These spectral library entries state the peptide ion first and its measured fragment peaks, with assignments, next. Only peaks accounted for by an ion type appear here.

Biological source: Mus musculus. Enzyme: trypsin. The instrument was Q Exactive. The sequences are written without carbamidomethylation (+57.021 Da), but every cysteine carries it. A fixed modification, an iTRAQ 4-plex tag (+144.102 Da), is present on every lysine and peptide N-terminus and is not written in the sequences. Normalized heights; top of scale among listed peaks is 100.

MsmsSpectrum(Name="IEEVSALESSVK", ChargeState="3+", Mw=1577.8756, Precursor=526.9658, data=[(102.0550, 25, "Imm-E"), (145.1080, 68, "whole tag"), (230.1980, 17, "a1"), (258.1940, 21, "b1"), (291.2140, 100, "y1"), (359.2410, 6, "a2"), (390.2840, 23, "y2"), (477.3150, 15, "y3"), (516.2800, 27, "b3"), (564.3490, 17, "y4"), (615.3460, 23, "b4"), (675.3770, 12, "y5-H2O"), (684.3690, 38, "b5-H2O"), (693.3890, 17, "y5"), (702.3770, 20, "b5"), (755.4060, 45, "b6-H2O"), (773.4180, 19, "b6")])
Chance of being right: 0.99

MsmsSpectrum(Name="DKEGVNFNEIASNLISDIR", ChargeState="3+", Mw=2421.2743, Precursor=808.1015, data=[(102.0550, 3, "Imm-E"), (120.0810, 24, "Imm-F"), (145.1090, 10, "whole tag"), (158.0920, 6, "y1-NH3"), (175.1190, 27, "y1"), (201.1230, 4, "internal-IS"), (202.0820, 5, "internal-SN"), (216.0980, 4, "internal-NE-CO"), (226.0820, 4, "internal-NE-H2O"), (229.1170, 3, "internal-DI"), (234.1230, 4, "internal-NF-CO"), (244.0930, 6, "internal-NE"), (260.1350, 8, "b1"), (262.1180, 7, "internal-NF"), (271.1760, 7, "y2-NH3"), (273.1200, 4, "internal-ASN"), (288.2030, 100, "y2"), (315.1660, 6, "internal-SNL"), (331.1910, 5, "b3²⁺"), (359.7020, 18, "b4²⁺"), (386.2030, 10, "y3-NH3"), (402.2450, 3, "internal-KE"), (403.2290, 4, "y3"), (409.2370, 12, "b5²⁺"), (466.2580, 76, "b6²⁺"), (473.2360, 4, "y4-NH3"), (490.2620, 8, "y4"), (532.3330, 4, "b2"), (539.7920, 23, "b7²⁺"), (588.3020, 12, "b8-NH3²⁺"), (596.8140, 43, "b8²⁺"), (603.3460, 12, "y5"), (652.8220, 17, "b9-NH3²⁺"), (661.3300, 28, "b9²⁺"), (716.4280, 8, "y6"), (717.8750, 3, "b10²⁺"), (718.3950, 14, "b4"), (744.3970, 3, "b11-H2O²⁺"), (789.4750, 12, "a5"), (813.4470, 3, "y7-NH3"), (817.4640, 13, "b5"), (830.4740, 10, "y7"), (900.4770, 3, "y8-NH3"), (917.5060, 24, "y8"), (931.5090, 24, "b6"), (970.5270, 3, "y9-H2O"), (971.5230, 5, "y9-NH3"), (988.5410, 46, "y9"), (1078.5730, 7, "b7"), (1101.6250, 11, "y10"), (1192.6150, 5, "b8"), (1230.6620, 6, "y11"), (1321.6600, 3, "b9"), (1322.6560, 4, "b9 isotope")])
Chance of being right: 0.99